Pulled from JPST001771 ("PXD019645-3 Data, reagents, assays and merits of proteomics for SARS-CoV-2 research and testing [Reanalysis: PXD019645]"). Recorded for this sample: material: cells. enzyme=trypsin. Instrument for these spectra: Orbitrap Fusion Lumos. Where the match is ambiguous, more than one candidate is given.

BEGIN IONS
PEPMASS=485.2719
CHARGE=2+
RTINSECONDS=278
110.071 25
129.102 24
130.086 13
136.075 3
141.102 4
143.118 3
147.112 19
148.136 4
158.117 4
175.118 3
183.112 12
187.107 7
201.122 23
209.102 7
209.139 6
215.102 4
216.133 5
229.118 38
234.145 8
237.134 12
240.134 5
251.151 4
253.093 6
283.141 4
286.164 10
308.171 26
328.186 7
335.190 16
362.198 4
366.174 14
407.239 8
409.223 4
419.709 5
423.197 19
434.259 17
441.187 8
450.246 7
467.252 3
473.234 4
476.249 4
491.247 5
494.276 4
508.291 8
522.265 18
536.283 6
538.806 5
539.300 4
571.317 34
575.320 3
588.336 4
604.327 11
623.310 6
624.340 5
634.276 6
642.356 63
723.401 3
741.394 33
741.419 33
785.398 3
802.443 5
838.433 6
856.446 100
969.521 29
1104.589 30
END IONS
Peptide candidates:
- IDVAHVTSK [0.99]
PTMs: none
Calculated mass: 968.5291 Da
Backbone bonds with an ion: 8 of 8
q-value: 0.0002
Neutral mass: 968.529 Da
Residues whose order the peaks leave open: none
Annotated peaks:
110.07 imm H
129.10 y1-H2O
130.09 y1-NH3
147.11 y1
187.11 DV-CO internal
201.12 a2
209.10 AH internal
209.14 HV-CO internal
215.10 DV internal
216.13 y2-H2O
229.12 b2
234.15 y2
237.13 HV internal
286.16 y5 2+
308.17 VAH internal
328.19 b3
335.19 y3
407.24 VAHV internal
423.20 DVAH internal
434.26 y4
536.28 b5
571.32 y5
624.34 y6-H2O
642.36 y6
741.42 y7
838.43 y8-H2O
856.45 y8